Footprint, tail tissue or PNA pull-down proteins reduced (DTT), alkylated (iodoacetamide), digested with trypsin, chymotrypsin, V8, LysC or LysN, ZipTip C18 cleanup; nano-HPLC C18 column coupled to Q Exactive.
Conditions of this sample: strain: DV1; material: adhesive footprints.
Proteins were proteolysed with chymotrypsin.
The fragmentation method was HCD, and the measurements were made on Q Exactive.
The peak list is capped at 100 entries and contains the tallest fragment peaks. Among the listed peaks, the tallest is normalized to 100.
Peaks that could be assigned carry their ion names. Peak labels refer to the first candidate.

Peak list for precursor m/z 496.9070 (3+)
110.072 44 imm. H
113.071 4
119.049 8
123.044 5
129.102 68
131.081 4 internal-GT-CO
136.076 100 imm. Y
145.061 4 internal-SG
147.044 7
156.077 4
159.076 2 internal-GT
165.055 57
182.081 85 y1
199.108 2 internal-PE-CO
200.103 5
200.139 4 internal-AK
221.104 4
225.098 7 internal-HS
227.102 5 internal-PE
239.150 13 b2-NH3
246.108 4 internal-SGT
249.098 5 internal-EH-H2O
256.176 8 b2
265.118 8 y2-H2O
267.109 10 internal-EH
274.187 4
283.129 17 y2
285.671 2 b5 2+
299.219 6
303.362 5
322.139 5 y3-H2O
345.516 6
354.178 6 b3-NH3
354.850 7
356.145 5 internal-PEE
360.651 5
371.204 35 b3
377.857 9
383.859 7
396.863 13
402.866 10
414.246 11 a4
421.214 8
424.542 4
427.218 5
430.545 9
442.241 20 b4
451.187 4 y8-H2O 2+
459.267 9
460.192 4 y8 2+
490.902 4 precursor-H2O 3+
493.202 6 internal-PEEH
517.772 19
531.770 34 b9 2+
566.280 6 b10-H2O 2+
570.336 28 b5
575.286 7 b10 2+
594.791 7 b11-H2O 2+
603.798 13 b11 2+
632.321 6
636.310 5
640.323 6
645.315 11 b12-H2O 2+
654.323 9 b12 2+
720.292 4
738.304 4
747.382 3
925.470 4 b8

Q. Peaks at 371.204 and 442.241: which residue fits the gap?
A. The gap amounts to 71.037; the matching residue is alanine (A) at residue mass 71.037.

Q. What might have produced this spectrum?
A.
* VRDAKPEEHSGTY - 99%

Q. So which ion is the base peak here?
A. The m/z 136.076 peak is imm. Y, meaning the immonium ion of tyrosine.

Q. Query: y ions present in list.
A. y1, y2 and y8.